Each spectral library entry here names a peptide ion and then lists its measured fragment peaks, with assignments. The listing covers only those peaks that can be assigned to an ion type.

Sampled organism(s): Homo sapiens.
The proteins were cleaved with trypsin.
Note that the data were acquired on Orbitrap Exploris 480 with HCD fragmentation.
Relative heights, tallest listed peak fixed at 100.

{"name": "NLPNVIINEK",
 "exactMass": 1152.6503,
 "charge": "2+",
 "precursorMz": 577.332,
 "mz_array": [129.102, 130.086, 147.113, 184.108, 199.181, 200.140, 212.103, 214.119, 227.177, 228.134, 258.144, 276.156, 311.172, 325.189, 327.205, 373.171, 390.198, 424.255, 455.255, 463.769, 503.282, 520.310, 537.339, 616.366, 651.389, 715.435, 812.456, 829.479, 909.510, 926.531],
 "intensity_array": [29, 11, 15, 5, 11, 100, 33, 2, 3, 14, 3, 4, 31, 2, 3, 5, 18, 19, 3, 22, 28, 2, 6, 25, 3, 18, 4, 23, 5, 51],
 "annotation": ["y1-H2O", "y1-NH3", "y1", "PN-CO internal", "II-CO internal", "a2", "PN internal", "NV internal", "II internal", "b2", "y2-H2O", "y2", "PNV internal", "b3", "NVI internal", "y3-NH3", "y3", "LPNV internal", "y8-NH3²⁺", "y8²⁺", "y4", "y9²⁺", "PNVII internal", "y5", "b6", "y6", "y7-NH3", "y7", "y8-NH3", "y8"]}
Estimated probability: 99%

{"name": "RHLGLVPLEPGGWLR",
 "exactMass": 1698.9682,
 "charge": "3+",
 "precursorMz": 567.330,
 "mz_array": [158.092, 159.092, 175.119, 289.186, 338.717, 343.194, 464.272, 549.359, 577.357, 648.431, 676.427, 685.378, 814.423, 987.609, 1015.605, 1024.558],
 "intensity_array": [15, 17, 42, 31, 12, 29, 15, 11, 36, 39, 70, 100, 21, 11, 13, 22],
 "annotation": ["y1-NH3", "W immonium", "y1", "b5²⁺", "b6²⁺", "y6²⁺", "b4", "a5", "b5", "a6", "b6", "y6", "y7", "a9", "b9", "y9"]}
Estimated probability: 99%

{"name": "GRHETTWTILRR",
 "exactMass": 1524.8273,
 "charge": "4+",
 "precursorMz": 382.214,
 "mz_array": [159.092, 175.120, 176.098, 197.104, 214.130, 240.619, 282.138, 291.142, 323.194, 329.721, 351.189, 377.712, 377.962, 414.250, 422.762, 427.273, 444.304, 473.284, 480.231, 523.809, 540.365, 563.265, 579.324, 588.330, 641.410, 658.436, 682.328],
 "intensity_array": [88, 89, 60, 43, 73, 61, 21, 20, 21, 85, 97, 42, 22, 11, 100, 34, 17, 85, 29, 65, 16, 12, 16, 23, 44, 18, 11],
 "annotation": ["W immonium", "y1", "b3²⁺", "b2-NH3", "b2", "b4²⁺", "b5-H2O²⁺", "b5²⁺", "a3", "y5²⁺", "b3", "precursor-H2O⁴⁺", "precursor-H2O⁴⁺ 13C", "y6-NH3²⁺", "y6²⁺", "y3-NH3", "y3", "y7²⁺", "b4", "y8²⁺", "y4-NH3", "b5-H2O", "y9-H2O²⁺", "y9²⁺", "y5-NH3", "y5", "b6"]}
Estimated probability: 99%